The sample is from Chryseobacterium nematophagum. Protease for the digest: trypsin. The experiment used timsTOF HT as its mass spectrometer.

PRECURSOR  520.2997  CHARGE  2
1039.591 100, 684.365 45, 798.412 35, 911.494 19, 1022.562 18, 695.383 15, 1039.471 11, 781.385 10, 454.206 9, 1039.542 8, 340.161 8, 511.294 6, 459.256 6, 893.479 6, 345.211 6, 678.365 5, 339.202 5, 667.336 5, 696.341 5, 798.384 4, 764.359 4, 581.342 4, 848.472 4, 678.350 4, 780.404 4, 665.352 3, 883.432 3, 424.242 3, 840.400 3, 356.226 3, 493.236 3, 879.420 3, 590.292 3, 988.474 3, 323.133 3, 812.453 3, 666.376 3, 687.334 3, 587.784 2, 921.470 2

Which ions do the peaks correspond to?
y3 +PTK = 345.211, y4 +N = 459.256, y6 +PQ = 684.365, y7 +N = 798.412, y8 +I = 911.494, b3 +KIN = 356.226, b5 +PQ = 581.342, b6 +N = 695.383, b8 +PT = 893.479, y6-NH3 = 667.336, y7-H2O = 780.404, y7-NH3 = 781.385, b3-NH3 = 339.202, b6-NH3 = 678.350, precursor-H2O 2+ = 511.294, precursor = 1039.591, internal NPQ = 340.161, internal NPQN = 454.206

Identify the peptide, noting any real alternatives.
  KINPQNPTK (confident, 99%)